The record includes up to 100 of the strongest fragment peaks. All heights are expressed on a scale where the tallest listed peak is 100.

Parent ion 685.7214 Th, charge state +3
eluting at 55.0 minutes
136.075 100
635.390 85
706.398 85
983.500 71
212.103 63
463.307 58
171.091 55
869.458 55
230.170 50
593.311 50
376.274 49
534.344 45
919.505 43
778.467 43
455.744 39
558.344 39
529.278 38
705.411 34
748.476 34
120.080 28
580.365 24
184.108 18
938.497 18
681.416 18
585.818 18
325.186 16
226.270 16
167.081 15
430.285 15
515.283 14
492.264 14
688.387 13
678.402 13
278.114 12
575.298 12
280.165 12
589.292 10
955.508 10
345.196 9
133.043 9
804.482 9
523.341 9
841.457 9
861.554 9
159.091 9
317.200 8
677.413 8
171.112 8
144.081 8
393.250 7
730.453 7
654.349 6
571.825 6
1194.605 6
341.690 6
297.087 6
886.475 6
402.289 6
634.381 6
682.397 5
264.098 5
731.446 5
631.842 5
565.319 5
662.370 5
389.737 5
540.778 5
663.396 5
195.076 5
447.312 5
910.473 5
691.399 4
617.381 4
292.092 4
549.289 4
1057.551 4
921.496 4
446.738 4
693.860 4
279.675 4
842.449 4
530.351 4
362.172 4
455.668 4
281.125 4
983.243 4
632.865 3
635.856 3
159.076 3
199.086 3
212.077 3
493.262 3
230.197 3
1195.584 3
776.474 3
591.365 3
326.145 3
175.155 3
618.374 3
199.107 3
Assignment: [+229.1629]-DFTIYNPNLLTASK[+229.1629]
Match probability: 99%
Chemical formula: C89[13C]8H153N19[15N]2O27
Precursor mass error: -1.5 ppm
Cleavages seen: 12 of 13
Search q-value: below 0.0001
Source protein: Vang-like protein 1 (VANGL1, Q8TAA9)
Species: Homo sapiens
Neutral mass: 2054.142 Da
Order not shown by the fragments: P7-N8
Fragment assignments:
376.27 y(1)+
463.31 y(2)+
534.34 y(3)+
635.39 y(4)+
748.48 y(5)+
861.55 y(6)+
345.20 b(1)+
492.26 b(2)+
593.31 b(3)+
706.40 b(4)+
869.46 b(5)+
983.50 b(6)+
1194.61 b(8)+
617.38 y(4)-H2O+
731.45 y(5)-NH3+
575.30 b(3)-H2O+
688.39 b(4)-H2O+
317.20 a(1)+
565.32 a(3)+
678.40 a(4)+
955.51 a(6)+
159.08 int(AS)
184.11 int(NP-CO)
212.10 int(NP)
278.11 int(YN)
325.19 int(PNL)
326.15 int(NPN)
120.08 Imm-F
136.08 Imm-Y
230.17 tag ion

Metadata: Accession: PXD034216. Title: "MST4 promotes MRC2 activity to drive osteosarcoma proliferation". Source species: Homo sapiens. The peptides result from digestion with trypsin. The fragmentation method was HCD, and the measurements were made on Orbitrap Fusion.